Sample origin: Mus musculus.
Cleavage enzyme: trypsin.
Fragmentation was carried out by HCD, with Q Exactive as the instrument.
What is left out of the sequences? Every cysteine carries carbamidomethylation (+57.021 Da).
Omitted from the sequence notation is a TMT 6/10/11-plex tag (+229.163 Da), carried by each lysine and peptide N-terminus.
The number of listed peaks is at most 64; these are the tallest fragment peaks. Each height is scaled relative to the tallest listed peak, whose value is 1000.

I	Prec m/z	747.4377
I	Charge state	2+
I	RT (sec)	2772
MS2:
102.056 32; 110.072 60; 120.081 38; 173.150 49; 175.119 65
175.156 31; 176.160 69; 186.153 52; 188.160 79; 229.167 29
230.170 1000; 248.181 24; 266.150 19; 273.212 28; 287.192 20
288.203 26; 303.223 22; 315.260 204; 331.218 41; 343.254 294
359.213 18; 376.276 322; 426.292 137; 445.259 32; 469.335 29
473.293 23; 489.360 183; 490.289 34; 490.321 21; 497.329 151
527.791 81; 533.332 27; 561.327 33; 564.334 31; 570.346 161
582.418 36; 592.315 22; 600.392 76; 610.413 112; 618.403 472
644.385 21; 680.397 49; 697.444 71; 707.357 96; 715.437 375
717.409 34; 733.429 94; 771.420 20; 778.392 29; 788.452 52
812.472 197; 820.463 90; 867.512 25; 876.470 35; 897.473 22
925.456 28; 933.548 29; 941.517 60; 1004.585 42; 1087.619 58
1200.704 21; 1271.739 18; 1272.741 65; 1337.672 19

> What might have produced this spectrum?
{"LM(ox)ALSN(deam)EIK": "almost certain, 99%"}

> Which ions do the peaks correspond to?
230.170	cleaved tag
618.403	y3+
715.437	parent-CH4SO++
376.276	y1+
343.254	b1+
315.260	a1+
812.472	b6-CH4SO+
489.360	y2+
497.329	b3-CH4SO+
426.292	b2-CH4SO+
610.413	b4-CH4SO+
733.429	y4+
820.463	y5+
600.392	y3-H2O+
697.444	b5-CH4SO+
941.517	b7-CH4SO+
1087.619	y8-CH4SO+
1004.585	y7+
876.470	b6+
490.289	b2+
561.327	b3+
102.056	imm. E
933.548	y6+
533.332	a3+

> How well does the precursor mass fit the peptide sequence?
Using the theoretical m/z of 747.4361, one obtains an error of +2.1 ppm.

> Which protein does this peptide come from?
Myomesin 2 (Myom2, Q14BI5), residues 1004 to 1012.